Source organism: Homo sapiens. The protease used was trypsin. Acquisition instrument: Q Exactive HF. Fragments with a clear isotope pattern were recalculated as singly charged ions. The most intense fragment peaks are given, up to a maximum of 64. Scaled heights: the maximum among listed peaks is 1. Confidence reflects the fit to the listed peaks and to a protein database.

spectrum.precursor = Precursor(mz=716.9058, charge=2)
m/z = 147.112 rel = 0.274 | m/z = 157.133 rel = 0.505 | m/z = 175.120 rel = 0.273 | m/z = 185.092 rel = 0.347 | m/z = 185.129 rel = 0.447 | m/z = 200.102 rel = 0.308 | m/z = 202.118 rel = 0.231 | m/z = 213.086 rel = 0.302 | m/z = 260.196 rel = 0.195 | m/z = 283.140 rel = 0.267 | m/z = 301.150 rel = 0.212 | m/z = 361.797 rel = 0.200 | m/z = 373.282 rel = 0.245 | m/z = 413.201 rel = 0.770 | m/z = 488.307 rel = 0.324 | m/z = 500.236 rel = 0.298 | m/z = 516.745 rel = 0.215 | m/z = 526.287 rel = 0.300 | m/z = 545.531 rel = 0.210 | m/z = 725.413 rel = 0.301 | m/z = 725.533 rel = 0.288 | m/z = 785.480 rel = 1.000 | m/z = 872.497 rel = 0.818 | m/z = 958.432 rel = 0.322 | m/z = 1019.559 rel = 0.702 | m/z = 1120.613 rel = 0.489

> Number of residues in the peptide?
Length: 13 residues.

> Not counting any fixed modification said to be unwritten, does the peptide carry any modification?
No modifications to list.

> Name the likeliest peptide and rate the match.
#1 LAQTFSPSIDILK 99%

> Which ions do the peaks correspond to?
- y(1), 147.11
- a(2), 157.13
- int. SP, 185.09
- b(2), 185.13
- int. AQ, 200.10
- y(2), 260.20
- int. AQT-H2O, 283.14
- int. AQT, 301.15
- y(3), 373.28
- int. PSID, 413.20
- y(4), 488.31
- int. PSIDI, 526.29
- y(7), 785.48
- y(8), 872.50
- y(9), 1019.56
- y(10), 1120.61